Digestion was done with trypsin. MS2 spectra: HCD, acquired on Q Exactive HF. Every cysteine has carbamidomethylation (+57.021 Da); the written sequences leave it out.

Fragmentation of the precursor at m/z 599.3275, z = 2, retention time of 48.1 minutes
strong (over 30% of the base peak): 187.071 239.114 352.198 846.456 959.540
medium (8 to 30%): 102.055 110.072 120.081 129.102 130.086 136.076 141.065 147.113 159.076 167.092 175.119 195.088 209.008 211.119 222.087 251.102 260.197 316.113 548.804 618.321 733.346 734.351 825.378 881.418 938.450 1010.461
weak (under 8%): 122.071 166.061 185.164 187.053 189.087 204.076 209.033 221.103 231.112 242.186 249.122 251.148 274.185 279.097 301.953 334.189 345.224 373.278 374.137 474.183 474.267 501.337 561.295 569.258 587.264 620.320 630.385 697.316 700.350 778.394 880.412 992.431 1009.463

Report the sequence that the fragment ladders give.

Since the precursor at m/z 599.3275 has charge 2+, its neutral mass is 1196.640 Da.

Start at 19.018 (water plus a proton) and follow the y series from the C-terminus:
y1 147.113: +128.095 = K
y2 260.197: +113.084 = L/I
y3 373.278: +113.081 = L/I
y4 501.337: +128.059 = Q
y5 630.385: +129.048 = E
y7 846.456: +216.071 = tentatively D + T, or E + S, order unknown
y8 959.540: +113.084 = L/I
Gap between the last y ion and the whole peptide (MH+): 238.11 = tentatively H + T, order unknown

b series, read from the N-terminus, starting from a proton (1.007):
b2 239.114: +238.107 = tentatively H + T, order unknown
b3 352.198: +113.084 = L/I
b(n) 697.316: +345.118 = unidentified residues
b(n) 825.378: +128.062 = Q
b(n) 938.450: +113.072 = L/I
Beyond the last b ion, up to the whole peptide (MH+, less water): 241.19 = tentatively K + L/I, order unknown

Putting the steps together: <238.107>L<216.071>EQLLK. This is not a full sequence. Mass does not tell L from I, so L stands for either.

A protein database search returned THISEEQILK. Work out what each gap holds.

TH weighs 238.107, for the gap of 238.107.
SE weighs 216.075, for the gap of 216.071.
The peptide's calculated mass is 1196.640 Da.

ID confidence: confident
Identified fragments: 147.113: y1, 260.197: y2, 373.278: y3, 501.337: y4, 630.385: y5, 846.456: y7, 959.540: y8, 548.804: y9^2, 239.114: b2, 352.198: b3, 697.316: b6, 825.378: b7, 938.450: b8, 129.102: y1-H2O, 130.086: y1-NH3, 242.186: y2-H2O, 221.103: b2-H2O, 334.189: b3-H2O, 211.119: a2, 251.148: int HI, 474.183: int SEEQ, 102.055: Imm-E, 110.072: Imm-H
Probable co-eluting peptide: GEEFDGSEAVR, charge 2, m/z 598.26; its peaks: 175.119: y1, 187.071: b2, 274.185: y2, 316.113: b3, 345.224: y3, 474.267: y4, 561.295: y5, 618.321: y6, 733.346: y7, 880.412: y8, 1009.463: y9